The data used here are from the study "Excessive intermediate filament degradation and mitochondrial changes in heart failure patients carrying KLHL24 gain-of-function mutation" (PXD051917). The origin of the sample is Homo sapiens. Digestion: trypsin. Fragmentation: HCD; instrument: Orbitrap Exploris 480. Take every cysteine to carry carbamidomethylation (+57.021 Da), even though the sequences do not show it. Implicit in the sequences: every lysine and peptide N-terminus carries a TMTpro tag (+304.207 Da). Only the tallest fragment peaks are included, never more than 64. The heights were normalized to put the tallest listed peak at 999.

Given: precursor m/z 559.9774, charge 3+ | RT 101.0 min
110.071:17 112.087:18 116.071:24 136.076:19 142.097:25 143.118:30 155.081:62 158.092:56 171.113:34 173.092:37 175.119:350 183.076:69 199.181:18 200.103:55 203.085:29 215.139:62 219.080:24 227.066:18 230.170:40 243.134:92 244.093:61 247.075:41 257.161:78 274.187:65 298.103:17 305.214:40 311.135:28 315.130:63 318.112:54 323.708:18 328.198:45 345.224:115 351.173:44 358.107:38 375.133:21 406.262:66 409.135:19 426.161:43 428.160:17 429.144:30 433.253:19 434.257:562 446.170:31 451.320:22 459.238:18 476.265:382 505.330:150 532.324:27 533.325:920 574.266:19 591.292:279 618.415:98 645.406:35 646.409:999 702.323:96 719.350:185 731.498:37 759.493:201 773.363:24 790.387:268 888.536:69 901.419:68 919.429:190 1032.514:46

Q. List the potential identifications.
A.
1. EVLLEAQDMAVR, probability 99%

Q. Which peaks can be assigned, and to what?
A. 646.409: b3 | 533.325: b2 | 434.257: b1 | 476.265: y4 | 175.119: y1 | 591.292: y5 | 790.387: y7 | 759.493: b4 | 919.429: y8 | 719.350: y6 | 505.330: a2 | 345.224: y3 | 618.415: a3 | 702.323: y6-NH3 | 243.134: internal LE | 257.161: y2-NH3 | 888.536: b5 | 901.419: y8-H2O | 406.262: a1 | 274.187: y2 | 315.130: internal AQD | 215.139: internal LE-CO | 244.093: internal QD | 158.092: y1-NH3 | 200.103: internal AQ | 318.112: internal DMA | 1032.514: y9 | 328.198: y3-NH3 | 351.173: y6-H2O 2+ | 247.075: internal DM | 305.214: tag ion | 731.498: a4 | 171.113: internal AV | 446.170: internal AQDM | 143.118: internal AV-CO | 203.085: internal MA | 219.080: internal DM-CO | 773.363: y7-NH3 | 375.133: internal QDM | 574.266: y5-NH3 | 459.238: y4-NH3 | 112.087: immonium R-NH3